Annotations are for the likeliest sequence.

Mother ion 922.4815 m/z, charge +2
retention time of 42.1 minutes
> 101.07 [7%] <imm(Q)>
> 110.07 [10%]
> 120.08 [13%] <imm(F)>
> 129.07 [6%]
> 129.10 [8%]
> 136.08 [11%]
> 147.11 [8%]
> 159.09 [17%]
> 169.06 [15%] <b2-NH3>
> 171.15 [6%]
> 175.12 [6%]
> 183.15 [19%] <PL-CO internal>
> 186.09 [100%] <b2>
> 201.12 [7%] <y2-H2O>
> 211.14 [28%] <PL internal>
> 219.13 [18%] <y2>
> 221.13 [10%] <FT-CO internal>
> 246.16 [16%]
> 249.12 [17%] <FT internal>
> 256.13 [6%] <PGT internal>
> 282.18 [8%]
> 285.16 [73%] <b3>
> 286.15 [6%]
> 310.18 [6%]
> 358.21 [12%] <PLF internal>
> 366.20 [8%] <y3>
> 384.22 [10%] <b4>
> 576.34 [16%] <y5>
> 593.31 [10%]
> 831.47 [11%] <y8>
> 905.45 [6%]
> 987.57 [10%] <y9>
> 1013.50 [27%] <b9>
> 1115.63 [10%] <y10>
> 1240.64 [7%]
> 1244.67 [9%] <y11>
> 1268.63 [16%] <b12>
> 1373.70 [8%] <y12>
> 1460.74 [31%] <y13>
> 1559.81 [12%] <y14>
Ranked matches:
1) GQVVSEEQRPGTPLFTV (high)
Elemental formula: C81H130N22O27 | Calculated monoisotopic mass: 1842.9476 Da | Mass error: +0.5 ppm | Share of listed intensity explained: 79% | Bonds covered: 11 of 16 | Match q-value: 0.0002 | Organism: Saccharomyces cerevisiae | Peptide ends: one end was not made by the enzyme | Stretches of unproven order: G1-Q2, P10-T12, P13-L14, T16-V17

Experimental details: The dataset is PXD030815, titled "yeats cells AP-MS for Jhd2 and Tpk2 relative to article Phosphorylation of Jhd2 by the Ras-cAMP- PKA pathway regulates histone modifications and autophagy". The material is from Saccharomyces cerevisiae. Recorded for this sample: material: affinity-purified protein complexes from cell lysate; medium: YPD rich medium; time: grown to OD600 1.0; extract: anti-FLAG or IgG bead affinity purification, on-bead trypsin digest. Digestion was done with trypsin. Peptides were fragmented with HCD and the spectra were recorded on Q Exactive HF.